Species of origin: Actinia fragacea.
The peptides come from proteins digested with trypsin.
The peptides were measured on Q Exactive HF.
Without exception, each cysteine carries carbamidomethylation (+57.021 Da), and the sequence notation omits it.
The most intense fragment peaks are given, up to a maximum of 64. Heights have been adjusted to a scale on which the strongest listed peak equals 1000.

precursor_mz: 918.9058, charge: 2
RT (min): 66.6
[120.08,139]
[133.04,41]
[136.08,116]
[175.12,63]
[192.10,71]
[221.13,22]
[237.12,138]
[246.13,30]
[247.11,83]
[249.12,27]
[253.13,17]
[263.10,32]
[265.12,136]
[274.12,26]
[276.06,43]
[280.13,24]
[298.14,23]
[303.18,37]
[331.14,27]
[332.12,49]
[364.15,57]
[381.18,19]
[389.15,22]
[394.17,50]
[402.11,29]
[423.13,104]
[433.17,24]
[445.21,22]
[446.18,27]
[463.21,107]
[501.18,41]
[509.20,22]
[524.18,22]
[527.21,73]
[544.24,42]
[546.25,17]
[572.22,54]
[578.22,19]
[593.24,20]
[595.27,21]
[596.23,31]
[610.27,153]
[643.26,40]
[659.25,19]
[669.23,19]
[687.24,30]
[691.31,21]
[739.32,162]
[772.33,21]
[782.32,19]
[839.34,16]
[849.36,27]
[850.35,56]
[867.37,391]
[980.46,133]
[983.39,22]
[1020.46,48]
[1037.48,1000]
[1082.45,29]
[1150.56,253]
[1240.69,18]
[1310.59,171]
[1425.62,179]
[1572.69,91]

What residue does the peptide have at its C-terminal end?
R, that is, arginine.

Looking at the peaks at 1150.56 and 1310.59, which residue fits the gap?
The spacing comes out at 160.03. That corresponds to cysteine (C) with carbamidomethylation, residue mass 160.03.

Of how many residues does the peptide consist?
14 residues in total.

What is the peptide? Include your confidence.
YTFDCIGIQEFCQR (confident, 99%)

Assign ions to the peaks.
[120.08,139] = Imm-F
[133.04,41] = Imm-C(cam)
[136.08,116] = Imm-Y
[175.12,63] = y1
[192.10,71] = unassigned
[221.13,22] = int(TF-28)
[237.12,138] = a2
[246.13,30] = int(CI-28)
[247.11,83] = b2-18
[249.12,27] = int(TF)
[253.13,17] = unassigned
[263.10,32] = int(FD)
[265.12,136] = b2
[274.12,26] = int(CI)
[276.06,43] = int(DC)
[280.13,24] = unassigned
[298.14,23] = unassigned
[303.18,37] = y2
[331.14,27] = int(CIG)
[332.12,49] = unassigned
[364.15,57] = int(TFD)
[381.18,19] = unassigned
[389.15,22] = int(DCI)
[394.17,50] = b3-18
[402.11,29] = unassigned
[423.13,104] = int(FDC)
[433.17,24] = unassigned
[445.21,22] = unassigned
[446.18,27] = y3-17
[463.21,107] = y3
[501.18,41] = unassigned
[509.20,22] = b4-18
[524.18,22] = int(TFDC)
[527.21,73] = b4
[544.24,42] = unassigned
[546.25,17] = unassigned
[572.22,54] = unassigned
[578.22,19] = unassigned
[593.24,20] = y4-17
[595.27,21] = unassigned
[596.23,31] = unassigned
[610.27,153] = y4
[643.26,40] = unassigned
[659.25,19] = a5
[669.23,19] = b5-18
[687.24,30] = b5
[691.31,21] = unassigned
[739.32,162] = y5
[772.33,21] = unassigned
[782.32,19] = b6-18
[839.34,16] = b7-18
[849.36,27] = y6-18
[850.35,56] = y6-17
[867.37,391] = y6
[980.46,133] = y7
[983.39,22] = unassigned
[1020.46,48] = y8-17
[1037.48,1000] = y8
[1082.45,29] = unassigned
[1150.56,253] = y9
[1240.69,18] = unassigned
[1310.59,171] = y10
[1425.62,179] = y11
[1572.69,91] = y12